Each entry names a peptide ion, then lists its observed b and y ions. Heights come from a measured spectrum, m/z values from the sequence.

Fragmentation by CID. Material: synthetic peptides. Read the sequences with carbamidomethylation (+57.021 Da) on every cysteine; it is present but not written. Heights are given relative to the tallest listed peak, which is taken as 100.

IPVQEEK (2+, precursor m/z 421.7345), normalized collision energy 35
147.113	4	y1
211.144	8	b2
267.132	2	y4^2
276.155	10	y2
310.213	2	b3
316.666	5	y5^2
365.193	100	y6^2
405.198	14	y3
438.271	4	b4
533.257	9	y4
567.314	11	b5
632.325	22	y5
696.356	9	b6
729.378	52	y6

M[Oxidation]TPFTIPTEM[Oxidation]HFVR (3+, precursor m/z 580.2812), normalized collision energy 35
175.119	1	y1
211.132	1	y3^2
249.090	10	b2
274.187	1	y2
346.143	1	b3
353.179	3	y5^2
417.700	1	y6^2
421.256	1	y3
468.224	1	y7^2
493.212	1	b4
516.750	10	y8^2
558.315	3	y4
573.292	3	y9^2
594.259	1	b5
623.816	4	y10^2
659.794	1	b11^2
697.350	5	y11^2
705.350	1	y5
707.343	2	b6
733.328	1	b12^2
745.877	100	y12^2
782.862	1	b13^2
796.401	1	y13^2
804.396	1	b7
834.393	1	y6
905.444	1	b8
935.440	1	y7
1032.493	4	y8
1034.486	1	b9
1145.577	1	y9
1181.522	1	b10
1246.625	1	y10

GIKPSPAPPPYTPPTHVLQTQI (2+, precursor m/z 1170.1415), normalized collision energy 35
361.208	2	y3
396.261	1	b4
483.293	3	b5
489.267	2	y4
553.306	1	b11^2
580.345	1	b6
602.351	4	y5
651.382	26	b7
652.356	7	b13^2
699.375	1	y12^2
701.419	2	y6
747.901	1	y13^2
748.435	4	b8
751.406	1	b15^2
796.428	1	y14^2
819.936	7	b16^2
838.478	6	y7
844.954	18	y15^2
845.488	18	b9
869.470	29	b17^2
880.473	1	y16^2
926.012	33	b18^2
928.999	8	y17^2
939.526	4	y8
942.541	2	b10
972.515	4	y18^2
990.041	85	b19^2
1021.041	100	y19^2
1036.579	10	y9
1040.565	64	b20^2
1085.089	45	y20^2
1105.604	24	b11
1133.631	87	y10
1206.652	58	b12
1234.679	9	y11
1303.704	3	b13
1397.742	1	y12
1400.757	1	b14
1494.795	8	y13
1501.805	8	b15
1591.848	14	y14
1638.864	15	b16
1688.901	73	y15
1737.932	35	b17
1759.938	2	y16
1851.016	18	b18
1856.990	11	y17
1944.023	1	y18
1979.075	1	b19

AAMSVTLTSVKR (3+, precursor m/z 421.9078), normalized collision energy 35
143.081	5	b2
175.119	1	y1
245.161	1	y4^2
274.122	1	b3
295.685	1	y5^2
303.214	1	y2
352.227	1	y6^2
361.154	1	b4
402.751	3	y7^2
452.285	6	y8^2
460.222	1	b5
489.314	1	y4
495.801	29	y9^2
545.302	1	b11^2
561.270	100	b6
561.321	100	y10^2
590.362	1	y5
596.840	7	y11^2
674.354	1	b7
703.446	1	y6
775.402	1	b8
804.494	1	y7
903.562	1	y8

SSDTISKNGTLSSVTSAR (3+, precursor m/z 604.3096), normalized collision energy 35
175.071	1	b2
175.119	1	y1
246.156	6	y2
267.156	1	y5^2
290.098	2	b3
333.188	28	y3
354.188	4	y7^2
360.182	1	b7^2
391.146	7	b4
410.730	9	y8^2
417.204	2	b8^2
434.236	100	y4
461.254	1	y9^2
496.238	9	b10^2
504.230	13	b5
533.304	41	y5
552.780	32	b11^2
591.262	5	b6
596.296	19	b12^2
620.336	36	y6
639.812	14	b13^2
654.349	42	y13^2
689.346	38	b14^2
707.368	53	y7
710.891	11	y14^2
719.357	3	b7
739.870	26	b15^2
761.415	7	y15^2
818.905	17	b17^2
818.929	17	y16^2
820.452	12	y8
833.400	3	b8
890.421	1	b9
921.500	2	y9
978.521	2	y10
991.469	8	b10
1092.564	1	y11
1104.553	3	b11
1191.585	1	b12
1278.617	1	b13

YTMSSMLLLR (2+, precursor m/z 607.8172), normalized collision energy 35
175.119	3	y1
265.118	27	b2
288.203	18	y2
396.159	3	b3
401.287	25	y3
475.762	12	y8^2
483.191	8	b4
514.371	18	y4
526.286	1	y9^2
570.223	4	b5
645.412	21	y5
701.263	4	b6
732.444	29	y6
814.347	7	b7
819.476	50	y7
927.431	10	b8
950.516	100	y8
1040.516	8	b9
1051.564	6	y9

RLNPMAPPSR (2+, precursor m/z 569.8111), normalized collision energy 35
175.119	13	y1
262.151	2	y2
264.150	1	y5^2
270.192	3	b2
306.668	1	b5^2
342.187	7	b6^2
359.204	2	y3
378.197	4	y7^2
384.235	14	b3
390.713	3	b7^2
435.219	2	y8^2
439.239	36	b8^2
456.257	26	y4
481.288	2	b4
491.761	2	y9^2
527.294	13	y5
612.329	11	b5
658.334	2	y6
683.366	100	b6
755.387	31	y7
780.419	7	b7
869.430	19	y8
877.471	2	b8
964.503	34	b9
982.514	26	y9

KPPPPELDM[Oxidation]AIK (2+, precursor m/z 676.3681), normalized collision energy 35
226.155	3	b2
260.197	1	y2
323.208	1	b3
331.234	1	y3
380.224	1	b7^2
418.215	1	y7^2
420.261	1	b4
466.742	1	y8^2
478.269	6	y4
511.255	1	b9^2
515.268	14	y9^2
517.313	1	b5
546.773	1	b10^2
563.794	29	y10^2
593.296	1	y5
603.315	3	b11^2
612.321	100	y11^2
646.356	2	b6
706.380	2	y6
759.440	1	b7
835.423	1	y7
874.467	7	b8
932.476	2	y8
1021.502	1	b9
1029.529	10	y9
1092.539	1	b10
1126.581	21	y10
1205.623	2	b11
1223.634	1	y11